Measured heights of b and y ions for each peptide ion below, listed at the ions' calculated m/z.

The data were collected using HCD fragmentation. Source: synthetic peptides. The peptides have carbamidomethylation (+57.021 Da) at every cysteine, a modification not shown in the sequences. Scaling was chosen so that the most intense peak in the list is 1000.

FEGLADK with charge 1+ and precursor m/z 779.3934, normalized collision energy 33
147.113 -> 190 = y1+
262.140 -> 390 = y2+
277.118 -> 380 = b2+
333.177 -> 670 = y3+
334.140 -> 1000 = b3+
446.261 -> 110 = y4+
447.224 -> 130 = b4+
503.282 -> 590 = y5+
518.261 -> 40 = b5+
632.325 -> 140 = y6+
633.288 -> 70 = b6+

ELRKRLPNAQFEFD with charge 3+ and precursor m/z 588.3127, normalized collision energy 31
134.045 -> 110 = y1+
281.113 -> 200 = y2+
539.828 -> 30 = b9++
603.857 -> 220 = b10++
677.391 -> 270 = b11++
741.912 -> 1000 = b12++
815.447 -> 110 = b13++

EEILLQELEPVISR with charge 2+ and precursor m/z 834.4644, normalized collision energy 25
175.119 -> 30 = y1+
259.092 -> 340 = b2+
262.151 -> 270 = y2+
372.177 -> 590 = b3+
375.235 -> 110 = y3+
474.303 -> 20 = y4+
485.261 -> 550 = b4+
535.796 -> 50 = y9++
571.356 -> 910 = y5+
592.338 -> 60 = y10++
598.345 -> 290 = b5+
648.880 -> 50 = y11++
700.399 -> 530 = y6+
705.422 -> 80 = y12++
726.403 -> 160 = b6+
813.483 -> 510 = y7+
855.446 -> 200 = b7+
942.525 -> 690 = y8+
968.530 -> 110 = b8+
1070.584 -> 1000 = y9+
1097.573 -> 130 = b9+
1183.668 -> 530 = y10+
1293.694 -> 20 = b11+
1296.752 -> 220 = y11+
1409.836 -> 20 = y12+

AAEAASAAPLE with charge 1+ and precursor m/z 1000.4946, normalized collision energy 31
143.081 -> 81 = b2+
261.145 -> 111 = y2+
272.124 -> 394 = b3+
343.161 -> 424 = b4+
358.197 -> 1000 = y3+
414.198 -> 344 = b5+
429.234 -> 444 = y4+
501.230 -> 354 = b6+
572.267 -> 505 = b7+
587.304 -> 10 = y6+
643.305 -> 172 = b8+

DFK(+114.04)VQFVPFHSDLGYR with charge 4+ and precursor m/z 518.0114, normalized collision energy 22
263.103 -> 40 = b2+
302.658 -> 30 = b4++
364.514 -> 60 = y9+++
366.687 -> 60 = b5++
395.204 -> 10 = y3+
424.206 -> 70 = y7++
440.222 -> 60 = b6++
489.246 -> 10 = y12+++
489.756 -> 60 = b7++
497.741 -> 20 = y8++
505.241 -> 60 = b3+
508.288 -> 20 = y4+
546.267 -> 1000 = y9++
595.801 -> 160 = y10++
602.981 -> 100 = y14+++
604.309 -> 50 = b4+
623.315 -> 20 = y5+
652.004 -> 30 = y15+++
669.336 -> 260 = y11++
710.347 -> 30 = y6+
732.367 -> 50 = b5+
733.365 -> 70 = y12++
847.406 -> 20 = y7+
879.436 -> 150 = b6+
1091.527 -> 20 = y9+

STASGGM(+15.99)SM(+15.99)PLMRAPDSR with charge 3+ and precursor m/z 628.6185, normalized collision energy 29
175.119 -> 138 = y1+
189.087 -> 379 = b2+
260.124 -> 69 = b3+
262.151 -> 1000 = y2+
347.156 -> 103 = b4+
521.777 -> 345 = y9++
545.268 -> 69 = y5+
595.294 -> 138 = y10++
638.810 -> 379 = y11++
712.328 -> 172 = y12++
740.839 -> 345 = y13++
769.350 -> 828 = y14++
812.866 -> 965 = y15++
848.384 -> 759 = y16++
1042.546 -> 69 = y9+